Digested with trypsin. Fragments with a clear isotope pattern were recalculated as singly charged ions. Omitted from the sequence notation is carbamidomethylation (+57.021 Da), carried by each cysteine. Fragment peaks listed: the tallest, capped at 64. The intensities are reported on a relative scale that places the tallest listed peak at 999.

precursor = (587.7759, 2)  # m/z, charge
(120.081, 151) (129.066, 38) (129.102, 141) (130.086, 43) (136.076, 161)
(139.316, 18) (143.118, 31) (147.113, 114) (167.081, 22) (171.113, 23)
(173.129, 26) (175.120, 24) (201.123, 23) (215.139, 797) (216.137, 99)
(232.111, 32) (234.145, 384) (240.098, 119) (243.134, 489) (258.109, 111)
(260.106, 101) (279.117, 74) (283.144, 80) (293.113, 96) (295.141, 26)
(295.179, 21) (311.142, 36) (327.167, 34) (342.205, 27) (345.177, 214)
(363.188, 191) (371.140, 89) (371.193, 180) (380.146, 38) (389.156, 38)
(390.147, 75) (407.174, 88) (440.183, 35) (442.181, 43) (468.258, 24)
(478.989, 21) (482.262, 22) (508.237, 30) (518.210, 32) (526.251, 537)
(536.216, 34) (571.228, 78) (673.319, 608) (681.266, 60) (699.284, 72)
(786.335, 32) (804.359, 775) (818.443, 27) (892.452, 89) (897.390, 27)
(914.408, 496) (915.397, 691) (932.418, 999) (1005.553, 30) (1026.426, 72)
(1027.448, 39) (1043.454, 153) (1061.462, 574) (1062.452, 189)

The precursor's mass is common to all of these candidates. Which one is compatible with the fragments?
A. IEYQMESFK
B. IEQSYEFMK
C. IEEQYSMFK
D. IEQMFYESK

D, i.e. IEQMFYESK. Matched b and y ions stand at 4 for A, 7 for B, 4 for C and 10 for D.

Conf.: very strong
Peak identities:
120.08: immonium F
129.10: y1-H2O+
130.09: y1-NH3+
136.08: immonium Y
147.11: y1+
215.14: a2+
216.14: y2-H2O+
232.11: int QM-CO
234.15: y2+
240.10: int EQ-H2O
243.13: b2+
258.11: int EQ
260.11: int QM
279.12: int MF
283.14: int FY-CO
293.11: int YE
311.14: int FY
345.18: y3-H2O+
363.19: y3+
371.19: b3+
380.15: int YES
407.17: int QMF
440.18: int FYE
442.18: int MFY
508.24: y4-H2O+
526.25: y4+
536.22: int EQMF
673.32: y5+
804.36: y6+
914.41: y7-H2O+
915.40: y7-NH3+
932.42: y7+
1043.45: y8-H2O+
1061.46: y8+